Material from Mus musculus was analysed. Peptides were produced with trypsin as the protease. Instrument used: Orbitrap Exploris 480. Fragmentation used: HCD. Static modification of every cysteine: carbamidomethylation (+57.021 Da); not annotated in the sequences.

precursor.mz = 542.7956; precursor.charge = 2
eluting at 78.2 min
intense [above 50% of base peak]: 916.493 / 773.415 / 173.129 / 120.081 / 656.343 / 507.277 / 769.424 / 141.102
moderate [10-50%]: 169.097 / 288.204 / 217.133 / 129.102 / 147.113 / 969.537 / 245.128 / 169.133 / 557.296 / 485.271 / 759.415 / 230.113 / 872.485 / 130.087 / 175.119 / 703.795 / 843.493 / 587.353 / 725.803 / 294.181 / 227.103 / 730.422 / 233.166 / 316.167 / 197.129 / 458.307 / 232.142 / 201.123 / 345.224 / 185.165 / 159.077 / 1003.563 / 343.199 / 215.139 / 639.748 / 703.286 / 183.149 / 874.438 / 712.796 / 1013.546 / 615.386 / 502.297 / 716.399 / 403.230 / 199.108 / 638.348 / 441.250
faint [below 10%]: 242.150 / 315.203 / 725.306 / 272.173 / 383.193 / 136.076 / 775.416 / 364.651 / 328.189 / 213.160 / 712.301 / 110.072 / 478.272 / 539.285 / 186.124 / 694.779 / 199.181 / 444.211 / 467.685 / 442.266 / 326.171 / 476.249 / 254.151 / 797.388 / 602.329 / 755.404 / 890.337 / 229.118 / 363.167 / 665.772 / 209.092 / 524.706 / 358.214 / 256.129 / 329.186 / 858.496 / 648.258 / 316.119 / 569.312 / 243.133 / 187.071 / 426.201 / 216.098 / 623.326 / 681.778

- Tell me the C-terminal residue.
  That is lysine (K).

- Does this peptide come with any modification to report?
  No, none to report.

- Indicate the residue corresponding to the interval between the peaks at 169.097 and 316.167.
  Difference 147.070, in line with phenylalanine (F) (residue mass 147.068).

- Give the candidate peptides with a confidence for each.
  APFISQFFK
Confidence: 0.99
Not ruled out: -

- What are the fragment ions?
  147.113 = y1+, 294.181 = y2+, 441.250 = y3+, 569.312 = y4+, 656.343 = y5+, 769.424 = y6+, 916.493 = y7+, 1013.546 = y8+, 507.277 = y8++, 169.097 = b2+, 316.167 = b3+, 129.102 = y1-H2O+, 130.087 = y1-NH3+, 141.102 = a2+, 358.214 = internal-PFI, 363.167 = internal-SQF, 476.249 = internal-FISQ, 120.081 = immonium F